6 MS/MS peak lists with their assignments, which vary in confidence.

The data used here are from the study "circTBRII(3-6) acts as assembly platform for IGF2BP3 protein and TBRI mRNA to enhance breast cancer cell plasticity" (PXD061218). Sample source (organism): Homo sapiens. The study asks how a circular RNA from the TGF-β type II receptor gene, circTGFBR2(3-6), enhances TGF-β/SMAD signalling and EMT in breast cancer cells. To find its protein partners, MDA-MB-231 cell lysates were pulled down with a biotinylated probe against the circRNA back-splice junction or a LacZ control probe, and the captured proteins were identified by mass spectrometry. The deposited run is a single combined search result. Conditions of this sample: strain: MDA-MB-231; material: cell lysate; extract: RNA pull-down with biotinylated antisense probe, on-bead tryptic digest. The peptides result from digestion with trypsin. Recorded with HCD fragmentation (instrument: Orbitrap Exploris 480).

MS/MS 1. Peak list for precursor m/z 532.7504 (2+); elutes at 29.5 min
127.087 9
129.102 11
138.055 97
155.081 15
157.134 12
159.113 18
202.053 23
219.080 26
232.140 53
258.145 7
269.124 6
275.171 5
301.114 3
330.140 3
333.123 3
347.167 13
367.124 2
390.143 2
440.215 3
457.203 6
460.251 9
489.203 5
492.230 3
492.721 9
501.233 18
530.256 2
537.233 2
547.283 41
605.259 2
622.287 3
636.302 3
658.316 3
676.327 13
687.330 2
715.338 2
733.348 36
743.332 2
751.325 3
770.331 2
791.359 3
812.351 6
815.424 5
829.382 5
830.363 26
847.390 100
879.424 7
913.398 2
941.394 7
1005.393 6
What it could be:
  TQNSSSLGDR: possible
  SGMLESGIDR: unlikely
Fragment annotation for the first candidate: y3 = 347.167; y4 = 460.251; y5 = 547.283; b6 = 605.259; y3-NH3 = 330.140; y5-NH3 = 530.256

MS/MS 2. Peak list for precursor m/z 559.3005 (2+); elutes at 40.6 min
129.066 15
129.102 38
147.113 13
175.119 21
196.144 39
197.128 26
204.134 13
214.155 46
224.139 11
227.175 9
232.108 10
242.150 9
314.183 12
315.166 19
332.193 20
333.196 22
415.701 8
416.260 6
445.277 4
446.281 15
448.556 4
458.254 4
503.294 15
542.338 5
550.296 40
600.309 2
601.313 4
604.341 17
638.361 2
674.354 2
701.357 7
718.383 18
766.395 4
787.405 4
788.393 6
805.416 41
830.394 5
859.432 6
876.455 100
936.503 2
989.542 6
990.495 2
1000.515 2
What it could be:
  QIASNTSLQR: confident
Backbone bonds with an ion: 8 of 9
Fragment annotation: y1 = 175.119; y3 = 416.260; y4 = 503.294; y5 = 604.341; y6 = 718.383; y7 = 805.416; y8 = 876.455; y9 = 989.542; b2 = 242.150; y6-NH3 = 701.357; y7-H2O = 787.405; y7-NH3 = 788.393; y8-NH3 = 859.432; b2-H2O = 224.139; a2 = 214.155; parent-H2O(2+) = 550.296

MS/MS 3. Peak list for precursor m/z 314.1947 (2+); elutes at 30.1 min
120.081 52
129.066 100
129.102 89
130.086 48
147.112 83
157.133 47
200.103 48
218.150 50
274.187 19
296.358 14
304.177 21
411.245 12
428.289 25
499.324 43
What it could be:
  GAAIPAK: probable
Backbone bonds with an ion: 4 of 6
Fragment annotation: y1 = 147.112; y2 = 218.150; y4 = 428.289; y5 = 499.324; b2 = 129.066; b3 = 200.103; y1-H2O = 129.102; y1-NH3 = 130.086

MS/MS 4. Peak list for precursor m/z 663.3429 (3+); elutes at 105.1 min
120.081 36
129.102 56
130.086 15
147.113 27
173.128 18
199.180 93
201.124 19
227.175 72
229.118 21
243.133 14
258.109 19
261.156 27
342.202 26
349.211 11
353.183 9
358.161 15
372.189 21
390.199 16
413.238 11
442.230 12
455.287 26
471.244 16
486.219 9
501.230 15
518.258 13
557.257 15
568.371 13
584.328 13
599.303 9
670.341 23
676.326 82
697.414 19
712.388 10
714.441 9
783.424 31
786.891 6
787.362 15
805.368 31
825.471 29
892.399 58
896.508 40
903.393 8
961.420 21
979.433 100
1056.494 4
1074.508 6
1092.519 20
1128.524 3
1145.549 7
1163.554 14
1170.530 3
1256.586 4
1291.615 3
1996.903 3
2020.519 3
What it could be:
  ILLDLEQALSSEGTQENK: confident
Backbone bonds with an ion: 14 of 17
Fragment annotation: y1 = 147.113; y2 = 261.156; y3 = 390.199; y4 = 518.258; y6 = 676.326; y7 = 805.368; y8 = 892.399; y9 = 979.433; y10 = 1092.519; y11 = 1163.554; y12 = 1291.615; b2 = 227.175; b4 = 455.287; b5 = 568.371; b6 = 697.414; b7 = 825.471; b8 = 896.508; y1-H2O = 129.102; y1-NH3 = 130.086; y3-H2O = 372.189; y4-NH3 = 501.230; y7-H2O = 787.362; y9-H2O = 961.420; y10-H2O = 1074.508; y11-H2O = 1145.549; a2 = 199.180; internal LS-CO = 173.128; internal LS = 201.124; internal LD = 229.118; internal LE = 243.133; internal EQ = 258.109; internal LLD = 342.202; internal DLE = 358.161; internal LEQA = 442.230; internal LDLE = 471.244; internal DLEQ = 486.219

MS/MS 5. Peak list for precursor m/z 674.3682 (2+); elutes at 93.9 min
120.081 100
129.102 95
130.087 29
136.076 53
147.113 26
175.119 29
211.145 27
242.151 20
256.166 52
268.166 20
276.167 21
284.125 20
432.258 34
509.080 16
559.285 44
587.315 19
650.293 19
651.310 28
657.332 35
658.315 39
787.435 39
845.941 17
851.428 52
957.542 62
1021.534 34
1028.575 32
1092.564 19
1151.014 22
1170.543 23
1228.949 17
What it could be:
  AALAGLSLSLM[+15.9949]ER: probable
Backbone bonds with an ion: 5 of 12
Fragment annotation: y1 = 175.119; y5 = 651.310; y7 = 851.428; y9 = 1021.534; y10 = 1092.564; b3 = 256.166; y5-CH4SO = 587.315; y7-CH4SO = 787.435; y10-CH4SO = 1028.575; internal LAG = 242.151

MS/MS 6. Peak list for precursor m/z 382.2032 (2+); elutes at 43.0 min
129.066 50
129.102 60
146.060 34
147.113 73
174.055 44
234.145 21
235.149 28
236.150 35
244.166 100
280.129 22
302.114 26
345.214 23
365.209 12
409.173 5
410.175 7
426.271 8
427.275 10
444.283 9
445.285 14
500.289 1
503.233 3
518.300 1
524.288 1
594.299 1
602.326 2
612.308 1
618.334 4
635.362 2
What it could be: unknown